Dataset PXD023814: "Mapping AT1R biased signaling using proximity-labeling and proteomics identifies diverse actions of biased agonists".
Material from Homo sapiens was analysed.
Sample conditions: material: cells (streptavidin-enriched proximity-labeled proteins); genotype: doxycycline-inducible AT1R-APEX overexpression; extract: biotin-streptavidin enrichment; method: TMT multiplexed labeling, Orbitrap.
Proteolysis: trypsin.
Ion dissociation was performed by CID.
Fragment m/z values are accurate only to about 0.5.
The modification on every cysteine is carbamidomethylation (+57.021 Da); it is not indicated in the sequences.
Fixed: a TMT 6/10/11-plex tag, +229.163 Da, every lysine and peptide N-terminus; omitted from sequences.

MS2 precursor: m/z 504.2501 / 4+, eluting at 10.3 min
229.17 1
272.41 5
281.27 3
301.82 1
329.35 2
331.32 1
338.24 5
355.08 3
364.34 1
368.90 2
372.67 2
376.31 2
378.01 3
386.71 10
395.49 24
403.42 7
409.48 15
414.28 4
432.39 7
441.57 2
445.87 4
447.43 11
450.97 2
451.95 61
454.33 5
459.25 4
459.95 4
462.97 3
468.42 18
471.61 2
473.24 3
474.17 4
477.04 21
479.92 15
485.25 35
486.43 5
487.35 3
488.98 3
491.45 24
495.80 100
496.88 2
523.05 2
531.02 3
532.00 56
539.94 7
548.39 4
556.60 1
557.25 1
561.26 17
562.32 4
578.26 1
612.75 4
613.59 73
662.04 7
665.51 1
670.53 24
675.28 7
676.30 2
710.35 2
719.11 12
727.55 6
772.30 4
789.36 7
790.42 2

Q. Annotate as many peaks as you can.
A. 613.59 (y7++), 451.95 (y5++), 532.00 (y6++), 485.25 (y9+++), 395.49 (b5++), 670.53 (y8++), 477.04 (b6++), 561.26 (b3+), 409.48 (y7+++), 447.43 (y8+++), 675.28 (b4+), 432.39 (b2+), 789.36 (b5+), 727.55 (y9++), 562.32 (b3+ isotope), 772.30 (b5-NH3+), 414.28 (b2-H2O+), 790.42 (b5+ isotope), 676.30 (b4+ isotope)

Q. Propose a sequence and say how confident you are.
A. TTENNYCPHYEK, 99%

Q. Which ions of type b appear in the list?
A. b2, b3, b4, b5 and b6.

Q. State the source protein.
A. Ephrin-B1 (EFNB1, P98172), residues 308 to 319.

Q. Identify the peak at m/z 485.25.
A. The ion observed at m/z 485.25 is y9+++. It represents the last 9 residues (NNYCPHYEK), charge 3+.

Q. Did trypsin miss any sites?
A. Zero missed sites.